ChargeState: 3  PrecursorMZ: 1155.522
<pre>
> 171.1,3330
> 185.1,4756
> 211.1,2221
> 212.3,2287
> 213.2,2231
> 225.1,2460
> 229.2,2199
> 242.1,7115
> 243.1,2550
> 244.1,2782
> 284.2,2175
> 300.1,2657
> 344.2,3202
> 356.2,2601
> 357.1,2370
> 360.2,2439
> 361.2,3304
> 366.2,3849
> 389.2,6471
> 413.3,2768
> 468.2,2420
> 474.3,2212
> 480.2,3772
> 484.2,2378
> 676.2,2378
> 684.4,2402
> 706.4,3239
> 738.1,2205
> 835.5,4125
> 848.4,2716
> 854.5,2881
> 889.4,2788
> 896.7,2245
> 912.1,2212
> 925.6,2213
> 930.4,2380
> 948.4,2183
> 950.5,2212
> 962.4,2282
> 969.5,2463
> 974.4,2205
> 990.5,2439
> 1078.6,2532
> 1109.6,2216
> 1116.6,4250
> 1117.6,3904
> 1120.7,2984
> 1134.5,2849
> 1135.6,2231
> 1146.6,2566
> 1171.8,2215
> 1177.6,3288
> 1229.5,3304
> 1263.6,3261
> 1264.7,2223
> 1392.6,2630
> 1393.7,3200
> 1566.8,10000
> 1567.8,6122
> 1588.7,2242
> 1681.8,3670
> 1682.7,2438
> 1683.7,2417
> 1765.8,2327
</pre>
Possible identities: no confident match
Neutral mass: 3463.544 Da

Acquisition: The specimen is from Homo sapiens. MS instrument: Orbitrap Fusion. Fragment tolerance: 0.5 m/z.